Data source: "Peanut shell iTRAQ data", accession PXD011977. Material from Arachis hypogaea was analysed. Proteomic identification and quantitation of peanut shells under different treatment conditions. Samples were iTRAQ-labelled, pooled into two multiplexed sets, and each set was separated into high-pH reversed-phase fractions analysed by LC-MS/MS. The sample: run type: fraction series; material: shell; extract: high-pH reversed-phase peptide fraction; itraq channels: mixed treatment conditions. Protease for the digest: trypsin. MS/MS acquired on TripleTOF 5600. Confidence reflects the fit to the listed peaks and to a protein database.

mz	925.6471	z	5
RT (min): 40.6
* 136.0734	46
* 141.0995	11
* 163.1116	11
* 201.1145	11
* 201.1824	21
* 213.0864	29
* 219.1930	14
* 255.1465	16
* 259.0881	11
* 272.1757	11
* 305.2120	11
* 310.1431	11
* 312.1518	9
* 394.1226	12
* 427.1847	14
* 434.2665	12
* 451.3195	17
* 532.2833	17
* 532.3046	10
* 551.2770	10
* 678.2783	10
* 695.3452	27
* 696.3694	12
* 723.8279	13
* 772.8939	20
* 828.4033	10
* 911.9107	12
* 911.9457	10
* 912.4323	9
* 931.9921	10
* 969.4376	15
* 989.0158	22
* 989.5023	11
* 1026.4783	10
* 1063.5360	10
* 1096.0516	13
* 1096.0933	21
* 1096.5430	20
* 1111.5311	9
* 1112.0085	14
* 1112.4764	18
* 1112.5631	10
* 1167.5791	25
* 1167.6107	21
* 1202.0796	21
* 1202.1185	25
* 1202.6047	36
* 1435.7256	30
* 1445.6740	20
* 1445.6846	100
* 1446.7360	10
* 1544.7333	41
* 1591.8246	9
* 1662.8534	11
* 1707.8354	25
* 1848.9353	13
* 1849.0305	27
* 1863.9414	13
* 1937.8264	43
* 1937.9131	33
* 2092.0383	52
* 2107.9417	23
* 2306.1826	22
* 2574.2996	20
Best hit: (itraq8)-EADRIYDYDVYN(deam)DLGNPDVDNSLARPILGGSSEYPYPR
Conf.: 0.80
Runners-up: (itraq8)-EADRIYDYDVYNDLGNPDVDNSLARPILGGSSEYPYPR via the M+1 peak [0.05]
Annotated peaks (first sequence): 1445.6846 [b9]; 2092.0383 [y19]; 136.0734 [imm(Y)]; 1544.7333 [b10]; 1435.7256 [y13]; 213.0864 [internal-PD]; 695.3452 [y5]; 1167.5791 [b7]; 1707.8354 [b11]; 1202.1185 [y22^2+]; 2107.9417 [b15]; 989.0158 [y18^2+]; 2306.1826 [y21]; 772.8939 [b10^2+]; 2574.2996 [y24]; 532.2833 [y4]; 255.1465 [y2-NH3]; 969.4376 [b13^2+]; 427.1847 [internal-PDVD]; 1096.0516 [y20^2+]; 394.1226 [internal-DYD]; 911.9107 [b12^2+]; 1662.8534 [y15]; 272.1757 [y2]; 305.2120 [cleaved tag]; 931.9921 [y17^2+]; 1591.8246 [y14]; 1111.5311 [b16^2+]